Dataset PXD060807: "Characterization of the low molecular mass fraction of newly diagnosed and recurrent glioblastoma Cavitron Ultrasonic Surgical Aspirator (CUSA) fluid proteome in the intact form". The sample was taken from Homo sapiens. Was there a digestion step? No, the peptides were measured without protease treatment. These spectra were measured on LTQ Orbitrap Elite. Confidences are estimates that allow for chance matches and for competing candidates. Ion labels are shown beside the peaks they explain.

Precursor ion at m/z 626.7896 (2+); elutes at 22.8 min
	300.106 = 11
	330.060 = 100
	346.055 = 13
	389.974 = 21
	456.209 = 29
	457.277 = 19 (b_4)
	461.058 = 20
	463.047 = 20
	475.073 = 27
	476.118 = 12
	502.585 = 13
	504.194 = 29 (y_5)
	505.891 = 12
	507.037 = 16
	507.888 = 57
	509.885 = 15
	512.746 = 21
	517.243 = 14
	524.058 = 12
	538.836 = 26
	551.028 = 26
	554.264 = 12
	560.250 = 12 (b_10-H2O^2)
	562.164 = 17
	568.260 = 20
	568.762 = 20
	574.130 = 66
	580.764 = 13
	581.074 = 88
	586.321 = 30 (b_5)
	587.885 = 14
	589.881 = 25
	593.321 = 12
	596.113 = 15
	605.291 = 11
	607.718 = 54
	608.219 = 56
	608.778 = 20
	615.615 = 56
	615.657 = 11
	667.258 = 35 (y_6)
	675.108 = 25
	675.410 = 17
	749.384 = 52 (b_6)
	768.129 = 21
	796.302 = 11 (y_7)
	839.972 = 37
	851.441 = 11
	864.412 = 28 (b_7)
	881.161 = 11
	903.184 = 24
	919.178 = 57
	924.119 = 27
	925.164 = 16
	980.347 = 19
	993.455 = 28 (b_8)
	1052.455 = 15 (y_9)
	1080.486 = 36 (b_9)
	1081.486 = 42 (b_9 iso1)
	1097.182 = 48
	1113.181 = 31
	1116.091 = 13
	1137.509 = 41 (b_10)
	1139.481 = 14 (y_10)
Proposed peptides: {"ISKQEYDESGP": "almost certain"}
Molecular formula: C53H81N13O22 | Calculated monoisotopic mass: 1251.5619 Da | Matched intensity: 23% | Cleavages seen: 9 of 10 | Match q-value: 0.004 | Observed mass: 1251.565 Da | Order not fixed by the main ion series: K3-Q4